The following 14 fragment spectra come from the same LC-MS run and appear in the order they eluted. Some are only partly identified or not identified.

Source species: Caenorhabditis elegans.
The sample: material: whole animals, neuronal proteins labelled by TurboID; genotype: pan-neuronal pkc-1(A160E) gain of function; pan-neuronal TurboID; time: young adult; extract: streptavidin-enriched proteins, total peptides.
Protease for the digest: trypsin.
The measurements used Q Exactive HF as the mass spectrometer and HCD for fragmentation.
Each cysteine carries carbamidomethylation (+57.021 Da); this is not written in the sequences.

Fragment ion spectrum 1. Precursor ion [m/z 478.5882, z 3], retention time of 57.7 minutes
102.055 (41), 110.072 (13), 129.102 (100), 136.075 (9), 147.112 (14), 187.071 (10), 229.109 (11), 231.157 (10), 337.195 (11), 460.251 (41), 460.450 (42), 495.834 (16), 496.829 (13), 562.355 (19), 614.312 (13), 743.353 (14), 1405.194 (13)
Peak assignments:
  147.112 y1
  231.157 y4(2+)
  562.355 y5
  614.312 b6
  743.353 b7
  129.102 y1-H2O
  337.195 y6-H2O(2+)
  102.055 imm E
Best match: KLDAEGEETSVKK
Estimated confidence: highly likely, 90%
Observed mass: 1432.743 Da

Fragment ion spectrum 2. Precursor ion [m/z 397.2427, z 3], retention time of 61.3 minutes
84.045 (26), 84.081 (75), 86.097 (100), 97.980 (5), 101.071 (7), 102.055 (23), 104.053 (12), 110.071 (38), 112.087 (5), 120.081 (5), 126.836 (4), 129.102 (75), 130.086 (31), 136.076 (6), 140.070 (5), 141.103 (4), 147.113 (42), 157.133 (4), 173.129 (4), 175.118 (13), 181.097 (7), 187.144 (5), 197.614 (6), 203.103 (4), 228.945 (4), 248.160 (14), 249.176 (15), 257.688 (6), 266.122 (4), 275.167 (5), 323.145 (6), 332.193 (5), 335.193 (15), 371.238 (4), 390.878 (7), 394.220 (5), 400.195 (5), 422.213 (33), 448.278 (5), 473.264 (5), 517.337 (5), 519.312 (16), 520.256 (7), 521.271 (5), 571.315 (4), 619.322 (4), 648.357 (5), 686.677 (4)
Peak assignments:
  147.113 y1
  248.160 y2
  335.193 y3
  448.278 y4
  519.312 y5
  648.357 y6
  129.102 b2(2+)
  130.086 y1-NH3
  84.045 imm E-H2O
  84.081 imm K-NH3
  86.097 imm L/I
  102.055 imm E
Best match: KKTAIEAISTK
Estimated confidence: almost certain, 99%
Observed mass: 1188.706 Da

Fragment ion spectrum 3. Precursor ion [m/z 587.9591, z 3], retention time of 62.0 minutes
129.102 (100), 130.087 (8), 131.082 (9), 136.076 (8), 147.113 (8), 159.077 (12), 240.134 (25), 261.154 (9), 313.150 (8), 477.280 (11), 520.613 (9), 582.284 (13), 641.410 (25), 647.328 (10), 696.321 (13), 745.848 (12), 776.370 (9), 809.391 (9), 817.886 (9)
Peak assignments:
  147.113 y1
  261.154 y2
  131.082 y2(2+)
  696.321 y12(2+)
  129.102 y1-H2O
  130.087 y1-NH3
  240.134 b2-H2O
  582.284 precursor-NH3(3+)
Best match: KEIEDETDRVTGQNK
Estimated confidence: about even, 60%
Other possibilities: something unlisted, about even, 40%
Observed mass: 1760.855 Da

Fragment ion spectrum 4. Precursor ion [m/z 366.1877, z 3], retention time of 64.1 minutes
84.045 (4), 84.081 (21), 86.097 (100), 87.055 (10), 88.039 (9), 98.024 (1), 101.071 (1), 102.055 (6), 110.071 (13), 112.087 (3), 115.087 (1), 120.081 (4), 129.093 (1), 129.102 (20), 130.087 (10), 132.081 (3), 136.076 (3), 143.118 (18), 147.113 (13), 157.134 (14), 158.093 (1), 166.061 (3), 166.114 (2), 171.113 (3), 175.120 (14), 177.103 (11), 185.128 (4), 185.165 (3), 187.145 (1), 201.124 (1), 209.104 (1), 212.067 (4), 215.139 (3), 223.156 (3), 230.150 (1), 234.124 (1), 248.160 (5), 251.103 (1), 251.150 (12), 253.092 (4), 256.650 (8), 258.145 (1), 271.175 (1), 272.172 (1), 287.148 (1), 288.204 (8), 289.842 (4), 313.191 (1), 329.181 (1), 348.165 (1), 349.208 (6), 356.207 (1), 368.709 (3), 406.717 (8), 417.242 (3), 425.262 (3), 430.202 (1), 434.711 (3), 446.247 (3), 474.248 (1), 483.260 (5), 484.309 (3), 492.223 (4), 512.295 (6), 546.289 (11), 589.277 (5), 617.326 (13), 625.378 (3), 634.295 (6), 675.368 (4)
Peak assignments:
  175.120 y1
  288.204 y2
  425.262 y3
  512.295 y4
  256.650 y4(2+)
  625.378 y5
  313.191 y5(2+)
  158.093 y1-NH3
  271.175 y2-NH3
  368.709 y6-H2O(2+)
  212.067 b2-NH3
  87.055 a1
  84.045 imm E-H2O
  86.097 imm L/I
  102.055 imm E
  110.071 imm H
  112.087 imm R-NH3
Best match: NNNELSHLR
Estimated confidence: almost certain, 99%
Observed mass: 1095.541 Da

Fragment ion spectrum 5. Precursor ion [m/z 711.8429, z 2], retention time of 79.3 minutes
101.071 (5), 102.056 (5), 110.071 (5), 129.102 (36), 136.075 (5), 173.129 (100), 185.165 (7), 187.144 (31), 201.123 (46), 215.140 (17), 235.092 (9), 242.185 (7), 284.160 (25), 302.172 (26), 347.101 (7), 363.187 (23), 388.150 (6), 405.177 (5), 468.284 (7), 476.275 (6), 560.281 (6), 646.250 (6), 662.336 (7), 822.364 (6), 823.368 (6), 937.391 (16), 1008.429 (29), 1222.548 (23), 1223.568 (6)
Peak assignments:
  235.092 y2
  363.187 y3
  476.275 y4
  662.336 y6
  822.364 y7
  937.391 y8
  1008.429 y9
  1222.548 y11
  201.123 b2
  302.172 b3
  284.160 b3-H2O
  468.284 b5-H2O
  173.129 a2
  187.144 TI-CO internal
  215.140 TI internal
  242.185 LK internal
  347.101 ADC internal
  102.056 imm E
  823.368 y7 M+1
Best match: TVTIADCGELKSE
Estimated confidence: almost certain, 99%
Observed mass: 1421.671 Da

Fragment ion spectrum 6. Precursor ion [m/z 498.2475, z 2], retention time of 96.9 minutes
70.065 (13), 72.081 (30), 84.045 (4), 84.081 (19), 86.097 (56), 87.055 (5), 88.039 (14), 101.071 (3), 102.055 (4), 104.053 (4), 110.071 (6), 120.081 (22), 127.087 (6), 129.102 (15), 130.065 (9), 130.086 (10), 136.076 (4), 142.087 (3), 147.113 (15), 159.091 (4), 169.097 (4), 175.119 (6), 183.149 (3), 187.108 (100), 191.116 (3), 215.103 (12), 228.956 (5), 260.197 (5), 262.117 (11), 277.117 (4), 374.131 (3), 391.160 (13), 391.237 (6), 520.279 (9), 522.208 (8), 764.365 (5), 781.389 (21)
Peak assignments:
  147.113 y1
  260.197 y2
  391.237 y3
  520.279 y4
  781.389 y6
  215.103 b2
  129.102 y1-H2O
  130.086 y1-NH3
  764.365 y6-NH3
  88.039 a1
  187.108 a2
  262.117 NF internal
  277.117 FE internal
  391.160 NFE internal
  72.081 imm V
  84.045 imm E-H2O
  84.081 imm K-NH3
  86.097 imm L/I
  87.055 imm N
  102.055 imm E
  104.053 imm M
  120.081 imm F
Best match: DVNFEMIK
Estimated confidence: almost certain, 99%
Observed mass: 994.480 Da

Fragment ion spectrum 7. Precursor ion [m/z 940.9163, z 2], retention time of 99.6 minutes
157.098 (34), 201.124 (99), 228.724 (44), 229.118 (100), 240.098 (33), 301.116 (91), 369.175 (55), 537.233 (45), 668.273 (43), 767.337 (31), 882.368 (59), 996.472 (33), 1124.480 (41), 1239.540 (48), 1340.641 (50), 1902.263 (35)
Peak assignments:
  537.233 y4
  668.273 y5
  767.337 y6
  882.368 y7
  229.118 b2
  201.124 a2
  301.116 QGD internal
Best match: VEQGDIDELDVMCTEK
Estimated confidence: highly likely, 90%
Observed mass: 1879.818 Da

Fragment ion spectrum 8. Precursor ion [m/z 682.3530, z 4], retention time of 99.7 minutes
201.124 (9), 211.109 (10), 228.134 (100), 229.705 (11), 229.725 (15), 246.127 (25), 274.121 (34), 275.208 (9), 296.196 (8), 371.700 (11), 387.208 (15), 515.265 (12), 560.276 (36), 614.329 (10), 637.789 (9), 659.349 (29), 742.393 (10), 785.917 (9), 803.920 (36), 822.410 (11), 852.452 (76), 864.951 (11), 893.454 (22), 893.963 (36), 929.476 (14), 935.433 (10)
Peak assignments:
  275.208 y2
  785.917 y15(2+)
  864.951 y17(2+)
  893.454 y18(2+)
  274.121 b2
  387.208 b3
  515.265 b4
  614.329 b5
  742.393 b6
  246.127 a2
  228.134 QV internal
  893.963 y18(2+) M+1
Best match: CLLQVQQAGSAGSGVHYDGPLDVVKK
Estimated confidence: highly likely, 90%
Observed mass: 2725.383 Da

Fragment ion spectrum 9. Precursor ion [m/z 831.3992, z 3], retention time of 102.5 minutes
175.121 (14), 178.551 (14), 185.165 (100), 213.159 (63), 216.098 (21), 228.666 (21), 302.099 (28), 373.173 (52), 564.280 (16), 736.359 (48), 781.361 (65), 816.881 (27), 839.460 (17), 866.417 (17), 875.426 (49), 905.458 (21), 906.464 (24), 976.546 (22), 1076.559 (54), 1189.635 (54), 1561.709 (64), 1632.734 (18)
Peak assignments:
  175.121 y1
  839.460 y7
  1561.709 y13
  781.361 y13(2+)
  1632.734 y14
  816.881 y14(2+)
  866.417 y15(2+)
  213.159 b2
  185.165 a2
  216.098 NT internal
Best match: LVENTGFVAPDEEDHSLTYSIR
Estimated confidence: highly likely, 90%
Observed mass: 2491.176 Da

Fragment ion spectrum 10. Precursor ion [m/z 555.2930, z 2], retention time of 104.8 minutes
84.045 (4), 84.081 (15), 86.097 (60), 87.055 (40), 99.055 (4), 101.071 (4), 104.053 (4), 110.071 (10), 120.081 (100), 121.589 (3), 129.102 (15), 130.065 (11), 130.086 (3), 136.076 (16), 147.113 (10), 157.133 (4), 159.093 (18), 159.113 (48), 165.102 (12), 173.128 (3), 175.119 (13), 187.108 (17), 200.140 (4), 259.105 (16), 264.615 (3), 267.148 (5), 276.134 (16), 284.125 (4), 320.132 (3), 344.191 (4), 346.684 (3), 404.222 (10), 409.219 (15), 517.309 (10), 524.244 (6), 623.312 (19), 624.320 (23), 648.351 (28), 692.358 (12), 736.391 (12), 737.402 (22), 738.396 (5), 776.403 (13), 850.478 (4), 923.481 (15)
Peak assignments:
  175.119 y1
  404.222 y3
  517.309 y4
  648.351 y5
  776.403 y6
  923.481 y7
  187.108 b2
  159.113 a2
  276.134 FQ internal
  84.045 imm Q-NH3
  86.097 imm L/I
  101.071 imm Q
  104.053 imm M
  120.081 imm F
Best match: SVFQMITQR
Estimated confidence: almost certain, 99%
Observed mass: 1108.571 Da

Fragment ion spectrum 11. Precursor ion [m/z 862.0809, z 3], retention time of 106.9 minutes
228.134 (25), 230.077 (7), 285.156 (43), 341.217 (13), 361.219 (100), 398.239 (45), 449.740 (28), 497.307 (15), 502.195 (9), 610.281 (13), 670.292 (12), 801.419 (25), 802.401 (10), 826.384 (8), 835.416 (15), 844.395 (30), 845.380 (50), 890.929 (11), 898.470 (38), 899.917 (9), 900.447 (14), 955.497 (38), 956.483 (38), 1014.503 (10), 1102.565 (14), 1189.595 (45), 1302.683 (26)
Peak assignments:
  801.419 y7
  898.470 y8
  449.740 y8(2+)
  955.497 y9
  1102.565 y10
  1189.595 y11
  1302.683 y12
  835.416 y15(2+)
  956.483 y17(2+)
  890.929 y16-H2O(2+)
  228.134 NL internal
  230.077 DN internal
  341.217 NLI internal
Best match: ASGDDNLIETEHLSFGPPTNSNIR
Estimated confidence: highly likely, 90%
Observed mass: 2583.221 Da

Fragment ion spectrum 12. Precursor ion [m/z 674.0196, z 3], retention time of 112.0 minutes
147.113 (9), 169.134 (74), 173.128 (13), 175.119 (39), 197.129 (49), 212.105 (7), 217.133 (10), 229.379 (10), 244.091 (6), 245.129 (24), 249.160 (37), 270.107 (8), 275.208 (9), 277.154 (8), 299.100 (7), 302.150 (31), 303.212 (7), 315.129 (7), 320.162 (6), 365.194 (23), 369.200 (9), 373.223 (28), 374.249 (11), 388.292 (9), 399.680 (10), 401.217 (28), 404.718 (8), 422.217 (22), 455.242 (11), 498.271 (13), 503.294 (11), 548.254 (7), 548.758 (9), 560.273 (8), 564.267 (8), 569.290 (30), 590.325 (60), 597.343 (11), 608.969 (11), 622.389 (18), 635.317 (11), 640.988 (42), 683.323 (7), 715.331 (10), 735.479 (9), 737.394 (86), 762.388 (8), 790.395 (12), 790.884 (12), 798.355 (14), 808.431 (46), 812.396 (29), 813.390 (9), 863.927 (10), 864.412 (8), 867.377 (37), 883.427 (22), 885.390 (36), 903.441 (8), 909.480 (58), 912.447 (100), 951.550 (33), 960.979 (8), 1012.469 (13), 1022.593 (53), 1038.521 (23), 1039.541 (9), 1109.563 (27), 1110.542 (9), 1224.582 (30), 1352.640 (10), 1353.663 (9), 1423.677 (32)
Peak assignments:
  147.113 y1
  275.208 y2
  388.292 y3
  622.389 y5
  735.479 y6
  951.550 y8
  1022.593 y9
  365.194 b4
  422.217 b5
  569.290 b6
  683.323 b7
  798.355 b8
  399.680 b8(2+)
  885.390 b9
  867.377 b9-H2O
  864.412 b17-H2O(2+)
Best match: HGAVGFNDSLASELYALKK
Estimated confidence: almost certain, 99%
Observed mass: 2019.037 Da
Probably co-isolated: VPPFGVAQDAETAFSEAKR [z=3] - y1 175.119, b2 197.129, y2 303.212, y3 374.249, b5 498.271, y4 503.294, y5 590.325, b6 597.343, y6 737.394, y7 808.431, y8 909.480, y9 1038.521, y10 1109.563, y11 1224.582, y12 1352.640, y13 1423.677

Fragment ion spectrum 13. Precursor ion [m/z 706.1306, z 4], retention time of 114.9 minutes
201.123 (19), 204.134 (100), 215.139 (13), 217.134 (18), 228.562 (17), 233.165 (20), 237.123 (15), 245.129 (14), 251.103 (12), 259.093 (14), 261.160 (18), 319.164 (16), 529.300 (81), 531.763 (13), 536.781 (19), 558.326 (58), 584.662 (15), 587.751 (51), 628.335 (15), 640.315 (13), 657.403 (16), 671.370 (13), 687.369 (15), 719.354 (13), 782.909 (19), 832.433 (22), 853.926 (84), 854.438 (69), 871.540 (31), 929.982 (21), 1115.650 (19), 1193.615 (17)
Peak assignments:
  204.134 y2
  319.164 y3
  529.300 y5
  657.403 y6
  871.540 y8
  1115.650 y10
  558.326 y10(2+)
  584.662 y16(3+)
  853.926 b16(2+)
  201.123 TV internal
  215.139 TI internal
  217.134 PF-CO internal
  245.129 PF internal
  259.093 EE internal
Best match: AAEELEKEGIHATVIDPFTIKPLDGK
Estimated confidence: highly likely, 90%
Observed mass: 2820.493 Da

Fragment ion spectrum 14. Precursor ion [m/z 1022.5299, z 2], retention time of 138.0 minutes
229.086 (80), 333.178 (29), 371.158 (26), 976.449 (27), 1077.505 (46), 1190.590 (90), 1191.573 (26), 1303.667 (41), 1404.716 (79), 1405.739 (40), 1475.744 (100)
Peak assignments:
  333.178 y3
  976.449 y9
  1077.505 y10
  1190.590 y11
  1303.667 y12
  1404.716 y13
  1475.744 y14
Best match: VTGPDVATLLTNASEELGEK
Estimated confidence: highly likely, 90%
Observed mass: 2043.045 Da